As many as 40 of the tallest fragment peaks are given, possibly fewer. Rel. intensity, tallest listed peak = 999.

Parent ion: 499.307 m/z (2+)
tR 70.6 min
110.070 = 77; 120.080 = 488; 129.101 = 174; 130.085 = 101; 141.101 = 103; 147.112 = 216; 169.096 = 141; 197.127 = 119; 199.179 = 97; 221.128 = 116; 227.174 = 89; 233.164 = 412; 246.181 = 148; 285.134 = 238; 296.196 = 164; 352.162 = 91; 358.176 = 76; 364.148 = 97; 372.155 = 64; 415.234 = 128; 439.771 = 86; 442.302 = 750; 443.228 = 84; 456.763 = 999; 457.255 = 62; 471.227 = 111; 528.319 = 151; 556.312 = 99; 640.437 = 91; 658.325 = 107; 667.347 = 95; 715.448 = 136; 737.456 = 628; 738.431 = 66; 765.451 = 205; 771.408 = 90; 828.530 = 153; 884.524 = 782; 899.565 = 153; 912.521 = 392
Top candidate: LFD[-18.0106]VVPVVK (prob. 0.90)
Modified residues: dehydration on D3
Calculated monoisotopic mass: 996.6008 Da
Matched intensity: 53%
Bonds covered: 6 of 8
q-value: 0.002
Stretches of unproven order: P6-V7
Fragment ions: 120.080 = imm. F, 129.101 = y1-18, 130.085 = y1-17, 147.112 = y1, 197.127 = internal-VP, 233.164 = a2, 246.181 = y2, 296.196 = internal-VVP, 358.176 = b3, 442.302 = y4, 443.228 = internal-FD[-18.0106]VV, 528.319 = a5, 556.312 = b5, 640.437 = y6, 737.456 = y7, 884.524 = y8

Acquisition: The study covers Yarrowia lipolytica and Rhodotorula toruloides. Conditions of this sample: strain: IFO0880; material: cells; method: label-free data-dependent acquisition, Orbitrap Fusion Lumos. Digestion of the proteins employed trypsin. Precursor fragmentation: HCD.